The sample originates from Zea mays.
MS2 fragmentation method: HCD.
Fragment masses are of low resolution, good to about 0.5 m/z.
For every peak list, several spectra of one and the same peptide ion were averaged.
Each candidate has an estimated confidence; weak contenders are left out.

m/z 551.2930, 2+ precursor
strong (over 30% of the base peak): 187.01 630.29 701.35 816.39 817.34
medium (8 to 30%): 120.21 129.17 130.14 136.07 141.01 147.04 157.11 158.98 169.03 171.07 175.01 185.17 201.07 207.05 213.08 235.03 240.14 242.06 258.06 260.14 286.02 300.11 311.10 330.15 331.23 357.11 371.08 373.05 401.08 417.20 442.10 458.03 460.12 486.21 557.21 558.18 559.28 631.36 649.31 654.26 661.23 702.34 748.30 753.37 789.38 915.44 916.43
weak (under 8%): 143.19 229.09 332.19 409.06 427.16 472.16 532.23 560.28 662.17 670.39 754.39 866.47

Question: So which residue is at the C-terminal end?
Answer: K = lysine.

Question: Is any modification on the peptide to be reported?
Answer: Modifications to report: none.

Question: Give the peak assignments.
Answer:
y8	816.39
b2	187.01
y7	701.35
y6	630.29
y8+i	817.34
a2	158.98
y4	460.12
y5	559.28
y3	331.23
a3	258.06
y9	915.44
y7+i	702.34
y1	147.04
b3	286.02
b8-H2O	753.37
y6+i	631.36
y9+i	916.43
y2	260.14
b4	401.08
a4	373.05
b2-H2O	169.03
b8-H2O+i	754.39
y5+i	560.28
b5	472.16

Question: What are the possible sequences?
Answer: ADVDAAVEALK 0.99

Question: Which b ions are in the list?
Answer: b2, b3, b4 and b5.

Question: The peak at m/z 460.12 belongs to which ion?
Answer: What appears at m/z 460.12 is y4, namely the last 4 residues (EALK), charge 1+.

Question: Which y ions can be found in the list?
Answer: y1, y2, y3, y4, y5, y6, y7, y8 and y9.